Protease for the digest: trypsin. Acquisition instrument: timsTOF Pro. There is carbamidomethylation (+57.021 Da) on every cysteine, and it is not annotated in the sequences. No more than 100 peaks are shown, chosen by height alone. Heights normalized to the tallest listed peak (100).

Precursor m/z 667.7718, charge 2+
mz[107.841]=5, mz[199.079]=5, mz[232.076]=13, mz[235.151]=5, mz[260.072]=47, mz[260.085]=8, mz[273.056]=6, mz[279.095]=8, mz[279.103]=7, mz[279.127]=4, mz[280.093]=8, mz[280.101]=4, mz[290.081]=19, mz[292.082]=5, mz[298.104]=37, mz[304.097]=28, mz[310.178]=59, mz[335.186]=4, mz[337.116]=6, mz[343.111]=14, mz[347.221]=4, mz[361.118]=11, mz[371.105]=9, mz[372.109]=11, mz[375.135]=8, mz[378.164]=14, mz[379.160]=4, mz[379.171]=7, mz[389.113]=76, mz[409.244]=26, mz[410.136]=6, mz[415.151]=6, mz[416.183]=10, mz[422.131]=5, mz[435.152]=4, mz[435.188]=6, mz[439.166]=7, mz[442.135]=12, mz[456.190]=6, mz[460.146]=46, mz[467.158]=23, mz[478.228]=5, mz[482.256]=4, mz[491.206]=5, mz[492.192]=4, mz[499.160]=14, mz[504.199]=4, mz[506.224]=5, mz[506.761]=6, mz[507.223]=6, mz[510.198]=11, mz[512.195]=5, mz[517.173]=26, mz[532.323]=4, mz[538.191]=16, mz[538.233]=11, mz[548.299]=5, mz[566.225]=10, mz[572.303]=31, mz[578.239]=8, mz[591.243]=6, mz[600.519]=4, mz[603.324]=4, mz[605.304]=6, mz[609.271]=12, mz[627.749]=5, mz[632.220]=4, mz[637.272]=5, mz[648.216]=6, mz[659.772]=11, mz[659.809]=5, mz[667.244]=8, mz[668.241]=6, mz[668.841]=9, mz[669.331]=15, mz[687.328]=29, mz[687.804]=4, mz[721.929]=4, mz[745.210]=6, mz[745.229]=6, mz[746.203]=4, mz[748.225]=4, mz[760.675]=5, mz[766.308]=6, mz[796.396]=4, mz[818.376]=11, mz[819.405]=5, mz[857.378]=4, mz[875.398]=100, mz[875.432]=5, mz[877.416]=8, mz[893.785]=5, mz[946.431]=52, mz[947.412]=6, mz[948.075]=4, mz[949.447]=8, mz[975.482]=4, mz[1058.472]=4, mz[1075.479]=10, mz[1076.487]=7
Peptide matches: unassigned
Neutral mass: 1333.529 Da